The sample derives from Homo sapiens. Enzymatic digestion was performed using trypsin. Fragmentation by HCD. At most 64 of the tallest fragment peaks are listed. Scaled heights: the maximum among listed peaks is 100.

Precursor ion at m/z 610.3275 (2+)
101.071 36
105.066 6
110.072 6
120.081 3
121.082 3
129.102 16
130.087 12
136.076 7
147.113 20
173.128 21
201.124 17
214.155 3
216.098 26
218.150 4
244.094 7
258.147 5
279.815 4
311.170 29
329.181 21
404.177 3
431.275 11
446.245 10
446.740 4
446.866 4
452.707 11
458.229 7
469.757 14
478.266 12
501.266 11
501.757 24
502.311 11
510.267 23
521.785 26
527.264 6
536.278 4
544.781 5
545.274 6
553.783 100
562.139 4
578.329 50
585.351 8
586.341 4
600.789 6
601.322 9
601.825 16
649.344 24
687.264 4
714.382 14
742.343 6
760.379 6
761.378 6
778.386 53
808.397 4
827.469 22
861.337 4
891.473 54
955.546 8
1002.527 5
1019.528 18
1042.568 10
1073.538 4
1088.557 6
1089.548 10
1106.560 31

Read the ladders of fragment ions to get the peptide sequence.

The neutral mass calculated from the precursor m/z 610.3275 and charge 2+ is 1218.640 Da.

In the y series, reading runs from the C-terminus and begins at water plus a proton (19.018):
y1 147.113: +128.095 = K
y3 431.275: +284.162 = perhaps Q + R (order unknown)
y4 502.311: +71.036 = A
y5 649.344: +147.033 = M(+15.99)
y6 778.386: +129.042 = E
y7 891.473: +113.087 = L/I
y8 1019.528: +128.055 = Q
y9 1106.560: +87.032 = S
Interval from the last y ion to the full peptide (MH+): 113.09 = L/I

b ions: N-terminus first, starting mass one proton (1.007):
b2 201.124: +200.117 = perhaps L/I + S, or T + V (order unknown)
b3 329.181: +128.057 = Q
b(n) 1073.538: +744.357 = unidentified residues
Difference between MH+ less water and the last b ion: 128.10 = K

From these steps alone: LSQLEM[Oxidation]A<gap 284.162>K. Each L may be isoleucine.

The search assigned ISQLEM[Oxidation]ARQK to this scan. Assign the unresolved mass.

RQ accounts for the 284.162 gap (calc. 284.160).
The peptide's calculated mass is 1218.639 Da.

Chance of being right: 99%
Fragment ions: {"147.113": "y1", "431.275": "y3", "502.311": "y4", "649.344": "y5", "778.386": "y6", "891.473": "y7", "446.245": "y7²⁺", "1019.528": "y8", "510.267": "y8²⁺", "1106.560": "y9", "553.783": "y9²⁺", "201.124": "b2", "329.181": "b3", "1073.538": "b9", "129.102": "y1-H2O", "130.087": "y1-NH3", "258.147": "y2-NH3", "760.379": "y6-H2O", "827.469": "y7-CH4SO", "478.266": "y8-CH4SO²⁺", "501.266": "y8-H2O²⁺", "501.757": "y8-NH3²⁺", "1042.568": "y9-CH4SO", "1088.557": "y9-H2O", "1089.548": "y9-NH3", "521.785": "y9-CH4SO²⁺", "544.781": "y9-H2O²⁺", "545.274": "y9-NH3²⁺", "311.170": "b3-H2O", "173.128": "a2", "578.329": "parent-CH4SO²⁺", "601.322": "parent-H2O²⁺", "216.098": "int SQ", "101.071": "imm Q"}